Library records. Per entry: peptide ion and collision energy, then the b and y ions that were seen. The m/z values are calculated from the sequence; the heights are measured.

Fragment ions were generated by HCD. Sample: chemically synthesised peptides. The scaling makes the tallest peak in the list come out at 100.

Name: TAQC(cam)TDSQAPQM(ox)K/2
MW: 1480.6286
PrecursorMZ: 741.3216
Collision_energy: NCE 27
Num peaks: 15
147.11 6 y1
173.09 14 b2
294.15 9 y2
301.15 17 b3
461.18 6 b4
519.26 100 y4
590.30 26 y5
655.28 41 y11²⁺
690.80 7 y12²⁺
805.39 15 y7
892.35 8 b8
920.41 12 y8
963.38 25 b9
1021.46 28 y9
1181.49 38 y10

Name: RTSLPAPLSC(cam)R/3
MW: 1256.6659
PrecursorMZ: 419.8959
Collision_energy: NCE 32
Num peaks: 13
175.12 15 y1
278.17 2 b5²⁺
316.66 22 y5²⁺
335.15 3 y2
345.19 9 b3
422.18 39 y3
458.27 100 b4
535.27 40 y4
555.32 4 b5
626.36 34 b6
632.32 68 y5
703.36 6 y6
800.41 2 y7

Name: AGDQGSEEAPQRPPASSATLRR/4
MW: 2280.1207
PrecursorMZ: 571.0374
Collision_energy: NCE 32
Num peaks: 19
129.07 7 b2
175.12 6 y1
244.09 21 b3
372.15 3 b4
429.17 1 b5
479.61 17 y13³⁺
503.29 23 y14³⁺
528.30 4 y10²⁺
546.30 16 y15³⁺
589.32 21 y16³⁺
618.33 33 y17³⁺
637.33 100 y18³⁺
680.02 10 y19³⁺
718.36 5 y20³⁺
718.91 16 y13²⁺
737.37 6 y21³⁺
754.43 6 y14²⁺
818.95 3 y15²⁺
955.50 2 y18²⁺

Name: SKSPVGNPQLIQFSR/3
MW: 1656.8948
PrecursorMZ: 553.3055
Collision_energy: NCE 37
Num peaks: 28
175.12 16 y1
216.13 21 b2
262.15 11 y2
303.17 9 b3
325.68 3 y5²⁺
335.68 1 b7²⁺
384.21 6 b8²⁺
400.22 3 b4
409.22 31 y3
446.26 1 y7²⁺
448.24 2 b9²⁺
494.78 15 y8²⁺
499.29 7 b5
504.78 2 b10²⁺
537.28 74 y4
556.31 6 b6
580.31 1 y10²⁺
650.36 98 y5
670.35 34 b7
763.45 100 y6
767.40 3 b8
891.50 19 y7
895.46 11 b9
988.56 20 y8
1008.55 5 b10
1102.60 1 y9
1159.62 4 y10
1258.69 1 y11

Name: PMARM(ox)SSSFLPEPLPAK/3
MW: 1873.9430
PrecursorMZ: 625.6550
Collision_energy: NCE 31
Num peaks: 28
147.11 9 y1
218.15 2 y2
229.10 2 b2
302.14 1 b5²⁺
315.20 51 y3
345.66 3 b6²⁺
376.22 35 y7²⁺
389.17 6 b7²⁺
428.29 2 y4
432.69 15 b8²⁺
432.76 3 y8²⁺
506.22 19 b9²⁺
525.34 56 y5
562.77 8 b10²⁺
593.33 2 y11²⁺
611.29 3 b11²⁺
654.38 6 y6
675.81 2 b12²⁺
710.36 2 y13²⁺
724.34 2 b13²⁺
751.43 100 y7
777.34 3 b7
823.93 4 y15²⁺
864.37 15 b8
864.52 5 y8
889.45 4 y16²⁺
1011.44 32 b9
1124.52 14 b10

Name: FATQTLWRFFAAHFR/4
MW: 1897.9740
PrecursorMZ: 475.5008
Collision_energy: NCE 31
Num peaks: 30
175.12 6 y1
219.11 19 b2
265.65 3 y4²⁺
301.16 2 y5²⁺
320.16 2 b3
322.19 8 y2
351.19 1 y8³⁺
374.70 1 y6²⁺
413.22 2 y9³⁺
448.23 1 y7²⁺
450.91 3 y10³⁺
459.25 10 y3
484.59 7 y11³⁺
502.77 1 b8²⁺
526.28 9 y8²⁺
527.28 4 y12³⁺
530.28 11 y4
560.96 6 y13³⁺
576.30 1 b9²⁺
584.64 2 y14³⁺
601.32 13 y5
619.32 37 y9²⁺
675.86 29 y10²⁺
726.39 100 y11²⁺
748.39 4 y6
790.42 27 y12²⁺
840.94 2 y13²⁺
895.46 2 y7
1004.53 1 b8
1151.60 1 b9

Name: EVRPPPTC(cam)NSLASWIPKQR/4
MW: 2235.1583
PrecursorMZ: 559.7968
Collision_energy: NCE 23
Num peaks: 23
175.12 9 y1
229.12 7 b2
264.67 9 y4²⁺
385.22 21 b3
389.22 9 b7²⁺
457.76 8 y7²⁺
469.23 11 b8²⁺
482.27 10 b4
487.25 35 y12³⁺
493.28 62 y8²⁺
528.33 28 y4
549.82 52 y9²⁺
569.77 18 b10²⁺
593.34 55 y10²⁺
617.99 39 y16³⁺
626.31 8 b11²⁺
645.34 10 b17³⁺
650.36 100 y11²⁺
670.02 21 y17³⁺
730.38 82 y12²⁺
777.43 15 b7
780.90 26 y13²⁺
829.43 14 y14²⁺

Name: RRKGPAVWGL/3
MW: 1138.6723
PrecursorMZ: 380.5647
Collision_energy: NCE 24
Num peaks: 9
132.10 17 y1
189.12 17 y2
313.21 1 b2
333.71 2 b6²⁺
375.20 2 y3
383.25 20 b7²⁺
476.29 49 b8²⁺
504.80 100 b9²⁺
765.48 1 b7

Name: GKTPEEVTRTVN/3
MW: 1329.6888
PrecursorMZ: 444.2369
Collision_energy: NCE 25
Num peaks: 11
133.06 100 y1
186.12 14 b2
257.14 12 b5²⁺
321.66 11 b6²⁺
513.27 18 b5
550.29 25 b10²⁺
573.29 21 y10²⁺
590.33 65 y5
599.82 33 b11²⁺
642.31 38 b6
689.39 27 y6

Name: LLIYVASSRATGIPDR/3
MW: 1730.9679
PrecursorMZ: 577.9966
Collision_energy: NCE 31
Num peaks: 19
175.12 15 y1
227.18 35 b2
290.15 1 y2
340.26 5 b3
387.20 4 y3
443.25 1 y8²⁺
486.76 3 y9²⁺
500.28 1 y4
503.32 1 b4
530.28 8 y10²⁺
557.30 3 y5
565.80 34 y11²⁺
615.33 47 y12²⁺
658.35 2 y6
696.87 100 y13²⁺
729.39 2 y7
753.41 92 y14²⁺
779.44 1 b15²⁺
809.95 16 y15²⁺

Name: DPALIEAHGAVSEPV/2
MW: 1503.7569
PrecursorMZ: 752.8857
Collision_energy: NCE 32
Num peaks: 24
118.09 3 y1
213.09 7 b2
215.14 100 y2
284.12 22 b3
344.18 1 y3
397.21 10 b4
452.73 1 b9²⁺
488.25 2 b10²⁺
510.29 3 b5
537.78 1 b11²⁺
639.33 3 b6
710.37 5 b7
795.40 1 y8
847.43 4 b8
866.44 1 y9
904.45 4 b9
975.49 10 b10
995.48 1 y10
1074.56 10 b11
1108.56 3 y11
1161.59 3 b12
1221.65 1 y12
1290.63 9 b13
1292.68 1 y13

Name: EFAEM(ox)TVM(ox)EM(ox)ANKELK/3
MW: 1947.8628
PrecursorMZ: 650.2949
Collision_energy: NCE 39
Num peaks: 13
147.11 100 y1
260.20 74 y2
277.12 30 b2
348.16 19 b3
389.24 15 y3
517.33 21 y4
563.27 22 y9²⁺
612.80 10 y10²⁺
631.38 21 y5
702.41 28 y6
849.45 13 y7
978.49 13 y8
1125.53 9 y9

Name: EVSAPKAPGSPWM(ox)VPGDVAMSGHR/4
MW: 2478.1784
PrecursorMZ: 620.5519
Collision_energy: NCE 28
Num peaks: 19
175.12 5 y1
229.12 18 b2
316.15 3 b3
387.19 9 b4
456.23 10 y4
511.27 4 b11²⁺
513.74 5 y10²⁺
519.24 100 y14³⁺
563.28 4 y11²⁺
604.31 14 b12²⁺
636.79 28 y12²⁺
683.37 5 b7
698.34 7 y20³⁺
729.83 11 y13²⁺
751.03 6 y22³⁺
778.36 17 y14²⁺
861.91 8 b17²⁺
924.48 18 b10
934.43 5 y18²⁺